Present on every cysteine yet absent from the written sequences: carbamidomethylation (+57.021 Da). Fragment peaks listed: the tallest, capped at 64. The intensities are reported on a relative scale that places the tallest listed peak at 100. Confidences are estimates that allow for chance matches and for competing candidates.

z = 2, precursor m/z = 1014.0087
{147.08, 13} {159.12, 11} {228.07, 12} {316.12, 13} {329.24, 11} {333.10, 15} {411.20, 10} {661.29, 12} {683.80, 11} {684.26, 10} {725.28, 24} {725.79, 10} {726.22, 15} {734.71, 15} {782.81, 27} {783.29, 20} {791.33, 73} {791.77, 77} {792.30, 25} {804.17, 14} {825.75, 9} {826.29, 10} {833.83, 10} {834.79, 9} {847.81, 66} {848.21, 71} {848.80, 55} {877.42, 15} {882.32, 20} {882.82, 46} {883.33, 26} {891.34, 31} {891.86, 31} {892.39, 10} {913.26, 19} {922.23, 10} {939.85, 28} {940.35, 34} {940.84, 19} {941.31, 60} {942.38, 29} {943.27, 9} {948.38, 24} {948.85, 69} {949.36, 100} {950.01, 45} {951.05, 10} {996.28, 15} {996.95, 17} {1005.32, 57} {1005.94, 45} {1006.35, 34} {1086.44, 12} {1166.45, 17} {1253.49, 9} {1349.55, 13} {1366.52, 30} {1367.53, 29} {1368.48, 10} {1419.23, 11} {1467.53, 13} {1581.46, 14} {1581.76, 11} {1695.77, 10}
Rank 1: [-17.0265]-QLWQQHHPQSITNLSNL [0.99]
Modifications: cyclisation to pyroglutamate on the N-terminus
Calculated mass: 2026.0021 Da
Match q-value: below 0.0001
Protein: Protein strawberry notch homolog 1 (Sbno1, Q689Z5)
Measured neutral mass: 2026.003 Da
Residues whose order the peaks leave open: Q1-W3, Q4-H6, P8-Q9
Fragment ions: {"791.77": "b13^2", "848.21": "b14^2", "948.85": "b16^2", "941.31": "b7", "1005.32": "precursor-H2O^2", "1005.94": "precursor-NH3^2", "891.34": "b15^2", "1366.52": "b11", "942.38": "b7 13C", "1367.53": "b11 13C", "1166.45": "b9", "333.10": "y3", "804.17": "b6", "316.12": "y3-NH3", "1349.55": "b11-NH3", "1467.53": "b12", "228.07": "y2-H2O", "661.29": "y6", "1086.44": "y10", "683.80": "b11^2", "159.12": "imm. W", "1581.76": "b13", "411.20": "b3", "1253.49": "b10"}

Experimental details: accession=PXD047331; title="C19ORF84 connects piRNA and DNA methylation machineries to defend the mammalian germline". The sample was sourced from Mus musculus. Digestion protease: trypsin. Tandem mass spectra were obtained on Orbitrap Fusion Lumos by means of HCD fragmentation. MS2 resolution: low (0.5 m/z tolerance).